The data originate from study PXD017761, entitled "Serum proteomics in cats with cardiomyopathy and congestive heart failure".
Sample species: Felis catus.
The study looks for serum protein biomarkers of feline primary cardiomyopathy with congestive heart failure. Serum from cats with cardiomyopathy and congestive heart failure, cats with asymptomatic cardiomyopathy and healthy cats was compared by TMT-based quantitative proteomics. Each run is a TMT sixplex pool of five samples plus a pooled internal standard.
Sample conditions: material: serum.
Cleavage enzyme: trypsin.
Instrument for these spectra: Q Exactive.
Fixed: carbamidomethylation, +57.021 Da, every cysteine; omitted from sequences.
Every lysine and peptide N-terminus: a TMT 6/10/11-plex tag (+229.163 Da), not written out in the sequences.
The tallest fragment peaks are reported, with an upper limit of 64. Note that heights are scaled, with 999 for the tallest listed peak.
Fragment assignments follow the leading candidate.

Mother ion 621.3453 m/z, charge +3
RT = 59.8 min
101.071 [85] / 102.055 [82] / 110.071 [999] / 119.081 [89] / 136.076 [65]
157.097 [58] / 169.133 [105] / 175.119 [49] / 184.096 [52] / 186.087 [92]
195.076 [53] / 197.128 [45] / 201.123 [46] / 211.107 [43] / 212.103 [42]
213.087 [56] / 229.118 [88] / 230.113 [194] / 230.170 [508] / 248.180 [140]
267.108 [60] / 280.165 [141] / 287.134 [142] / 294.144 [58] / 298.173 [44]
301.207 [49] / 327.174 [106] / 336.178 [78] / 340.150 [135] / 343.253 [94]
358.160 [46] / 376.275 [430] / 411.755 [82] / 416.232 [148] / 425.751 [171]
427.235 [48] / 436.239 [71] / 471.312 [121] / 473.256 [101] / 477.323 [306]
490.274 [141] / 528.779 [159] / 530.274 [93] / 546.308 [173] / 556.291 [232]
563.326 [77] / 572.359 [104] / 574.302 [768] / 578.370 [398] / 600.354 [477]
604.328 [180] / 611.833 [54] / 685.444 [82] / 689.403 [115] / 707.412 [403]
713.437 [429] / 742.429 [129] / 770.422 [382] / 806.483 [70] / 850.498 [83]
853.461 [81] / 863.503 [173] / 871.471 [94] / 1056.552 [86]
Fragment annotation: {"376.275": "y1 +K", "477.323": "y2 +T", "578.370": "y3 +T", "707.412": "y4 +E", "806.483": "y5 +V", "863.503": "y6 +G", "301.207": "b1 +A", "416.232": "b2 +D", "473.256": "b3 +G", "574.302": "b4 +T", "770.422": "b6 +PV", "871.471": "b7 +T", "1056.552": "b9 +QG", "689.403": "y4-H2O", "556.291": "b4-H2O", "853.461": "b7-H2O", "546.308": "a4", "742.429": "a6", "280.165": "int. TPV-H2O", "287.134": "int. TQG", "298.173": "int. TPV", "101.071": "immonium Q", "102.055": "immonium E", "230.170": "tag ion"}
Likeliest peptide: ADGTPVTQGVETTK [99%]
Molecular formula: C74[13C]8H138N18[15N]2O28
Calculated monoisotopic mass: 1861.0199 Da
Matched intensity: 50%
Bond coverage: 12 of 13
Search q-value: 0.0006
Neutral mass: 1861.014 Da